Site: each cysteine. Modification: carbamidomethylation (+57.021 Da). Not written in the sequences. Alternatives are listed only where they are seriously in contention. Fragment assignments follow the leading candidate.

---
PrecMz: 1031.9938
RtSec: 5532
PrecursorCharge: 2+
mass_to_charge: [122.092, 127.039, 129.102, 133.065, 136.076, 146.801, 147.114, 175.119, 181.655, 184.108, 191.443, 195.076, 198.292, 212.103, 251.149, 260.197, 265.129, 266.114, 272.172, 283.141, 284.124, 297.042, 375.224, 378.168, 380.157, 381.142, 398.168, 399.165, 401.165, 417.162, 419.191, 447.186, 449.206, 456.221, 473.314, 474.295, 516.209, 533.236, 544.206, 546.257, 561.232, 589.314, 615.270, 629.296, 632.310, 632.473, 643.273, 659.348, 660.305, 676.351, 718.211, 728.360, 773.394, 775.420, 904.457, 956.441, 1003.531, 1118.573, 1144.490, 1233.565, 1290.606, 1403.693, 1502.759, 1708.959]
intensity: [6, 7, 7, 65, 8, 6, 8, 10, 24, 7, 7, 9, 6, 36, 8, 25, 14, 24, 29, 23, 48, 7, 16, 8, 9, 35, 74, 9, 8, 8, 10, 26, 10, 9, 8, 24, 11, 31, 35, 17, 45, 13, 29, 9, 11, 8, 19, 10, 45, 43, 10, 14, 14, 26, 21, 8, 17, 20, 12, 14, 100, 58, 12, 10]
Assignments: 147.114 -> y1, 260.197 -> y2, 375.224 -> y3, 474.295 -> y4, 589.314 -> y5, 676.351 -> y6, 775.420 -> y7, 904.457 -> y8, 1003.531 -> y9, 1118.573 -> y10, 1290.606 -> y12, 1403.693 -> y13, 1502.759 -> y14, 212.103 -> b2, 283.141 -> b3, 398.168 -> b4, 561.232 -> b5, 660.305 -> b6, 129.102 -> y1-H2O, 195.076 -> b2-NH3, 265.129 -> b3-H2O, 266.114 -> b3-NH3, 380.157 -> b4-H2O, 381.142 -> b4-NH3, 544.206 -> b5-NH3, 643.273 -> b6-NH3, 184.108 -> a2, 533.236 -> a5, 284.124 -> PAD internal, 378.168 -> DYV internal, 401.165 -> IGDD internal, 417.162 -> SDVD internal, 447.186 -> PADY internal, 449.206 -> ADYV internal, 546.257 -> PADYV internal, 136.076 -> imm(Y)
Best match: NPADYVIGDDVEVSDVDLK
Certainty: 99%
Modified residues: none
Calculated monoisotopic mass: 2061.9742 Da
Precursor error: -0.6 ppm
Matched intensity: 72%
Bond coverage: 16 of 18
Species: Mycobacterium tuberculosis

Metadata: Sample source (organism): Mycobacterium tuberculosis H37Rv. The protein sample was treated with trypsin for digestion. Measured on Orbitrap Eclipse.